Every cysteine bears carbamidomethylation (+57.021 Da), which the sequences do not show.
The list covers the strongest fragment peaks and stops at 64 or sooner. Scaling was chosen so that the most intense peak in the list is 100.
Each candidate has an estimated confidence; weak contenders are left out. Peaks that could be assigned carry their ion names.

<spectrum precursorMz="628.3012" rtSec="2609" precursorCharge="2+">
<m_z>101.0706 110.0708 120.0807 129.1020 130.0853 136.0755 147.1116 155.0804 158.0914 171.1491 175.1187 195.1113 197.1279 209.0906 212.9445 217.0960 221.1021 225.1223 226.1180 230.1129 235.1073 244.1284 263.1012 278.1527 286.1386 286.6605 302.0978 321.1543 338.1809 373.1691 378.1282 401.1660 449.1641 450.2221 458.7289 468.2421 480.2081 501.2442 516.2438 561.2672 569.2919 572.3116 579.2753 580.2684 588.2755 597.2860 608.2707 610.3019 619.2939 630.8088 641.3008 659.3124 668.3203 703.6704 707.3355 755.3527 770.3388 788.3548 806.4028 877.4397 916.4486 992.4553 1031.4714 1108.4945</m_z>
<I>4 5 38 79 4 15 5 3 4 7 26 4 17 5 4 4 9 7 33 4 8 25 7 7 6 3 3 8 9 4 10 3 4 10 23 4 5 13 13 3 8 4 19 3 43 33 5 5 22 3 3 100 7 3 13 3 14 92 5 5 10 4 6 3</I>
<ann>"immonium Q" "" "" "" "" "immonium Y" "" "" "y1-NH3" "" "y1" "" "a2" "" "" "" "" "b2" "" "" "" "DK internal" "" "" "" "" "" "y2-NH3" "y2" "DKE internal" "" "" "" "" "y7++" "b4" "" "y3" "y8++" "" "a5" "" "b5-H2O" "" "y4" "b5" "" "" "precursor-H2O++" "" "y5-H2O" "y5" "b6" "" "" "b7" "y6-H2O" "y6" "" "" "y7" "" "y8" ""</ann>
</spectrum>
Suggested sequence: [Gln->pyro-Glu]-QLDKEASYYR [99%]
Mods: cyclisation to pyroglutamate on the N-terminus
Monoisotopic mass: 1254.5881 Da
Intensity explained: 62%
Bonds covered: 8 of 9

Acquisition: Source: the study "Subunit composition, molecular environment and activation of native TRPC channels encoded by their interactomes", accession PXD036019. The study covers Mus musculus and Rattus norvegicus. Sample details: material: brain plasma membrane-enriched fraction; genotype: TRPC1 knockout; treatment: affinity purification with anti-TRPC1 antibodies (1A+1B); extract: solubilised in ComplexioLyte CL-91. Digestion protease: trypsin.